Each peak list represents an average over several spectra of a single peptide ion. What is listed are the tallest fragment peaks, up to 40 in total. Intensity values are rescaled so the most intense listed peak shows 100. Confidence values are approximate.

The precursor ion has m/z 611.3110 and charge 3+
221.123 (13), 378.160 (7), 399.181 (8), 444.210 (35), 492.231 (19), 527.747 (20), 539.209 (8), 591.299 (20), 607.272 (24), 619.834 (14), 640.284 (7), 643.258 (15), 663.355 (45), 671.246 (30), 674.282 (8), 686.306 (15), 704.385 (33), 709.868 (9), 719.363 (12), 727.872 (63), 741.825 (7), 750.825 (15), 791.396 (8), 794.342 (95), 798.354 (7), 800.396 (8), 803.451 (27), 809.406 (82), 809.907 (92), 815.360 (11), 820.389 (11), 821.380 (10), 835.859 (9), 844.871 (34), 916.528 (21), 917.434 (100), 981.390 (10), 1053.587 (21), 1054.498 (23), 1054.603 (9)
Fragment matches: y4 at 492.23, y5 +V at 591.30, y6 +L at 704.39, y7 +V at 803.45, y8 +L at 916.53, y9 +H at 1053.59, y11 2+ +GQ at 619.83, y12 2+ +S at 663.36, y13 2+ +E at 727.87, y14 2+ +Y at 809.41, b3 +DVY at 378.16, y13-NH3 2+ at 719.36, y14-H2O 2+ at 800.40, b15-H2O 2+ at 820.39, y14 2+ 13C at 809.91, y9 13C at 1054.60
ID: DVYESGQHLVLVTTDR, high
Mods: none
Theoretical neutral mass: 1830.9112 Da
Cleavages seen: 10 of 15
Order not fixed by the main ion series: D1-V2, G6-Q7, T13-R16

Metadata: Organism: Zea mays. Peptides were fragmented with CID.